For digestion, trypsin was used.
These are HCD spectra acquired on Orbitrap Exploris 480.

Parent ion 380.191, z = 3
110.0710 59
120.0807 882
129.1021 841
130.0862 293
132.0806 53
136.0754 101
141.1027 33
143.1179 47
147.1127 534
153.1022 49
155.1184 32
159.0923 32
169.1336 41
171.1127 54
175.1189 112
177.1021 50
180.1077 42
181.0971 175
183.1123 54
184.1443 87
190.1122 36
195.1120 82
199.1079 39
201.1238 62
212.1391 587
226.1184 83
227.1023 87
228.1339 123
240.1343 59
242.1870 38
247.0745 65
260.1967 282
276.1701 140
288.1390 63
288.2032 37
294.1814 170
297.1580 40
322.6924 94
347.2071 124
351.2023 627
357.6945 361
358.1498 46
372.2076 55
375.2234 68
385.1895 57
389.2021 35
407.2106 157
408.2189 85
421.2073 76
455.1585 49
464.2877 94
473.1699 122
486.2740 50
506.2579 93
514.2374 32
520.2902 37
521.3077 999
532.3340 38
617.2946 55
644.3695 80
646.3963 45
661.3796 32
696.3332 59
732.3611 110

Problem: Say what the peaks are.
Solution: 120.08: immonium F | 129.10: y1-H2O | 147.11: y1 | 130.09: y1-NH3 | 260.20: y2 | 407.21: b3 | 276.17: b2 | 473.17: int. PEMN[Deamidated] | 732.36: y6 | 375.22: y3 | 617.29: y5-H2O | 242.19: y2-H2O | 389.20: b3-H2O

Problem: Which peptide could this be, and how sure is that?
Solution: FKMPEMN[Deamidated]IK
Match probability: 0.99

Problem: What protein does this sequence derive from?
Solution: AHNAK nucleoprotein (Ahnak, E9Q616), residues 1308 to 1316.

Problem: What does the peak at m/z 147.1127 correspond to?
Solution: Peak m/z 147.1127 -> y1: the last residue (K), charge 1+.

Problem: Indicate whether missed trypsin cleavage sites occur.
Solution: missed=1; after K2.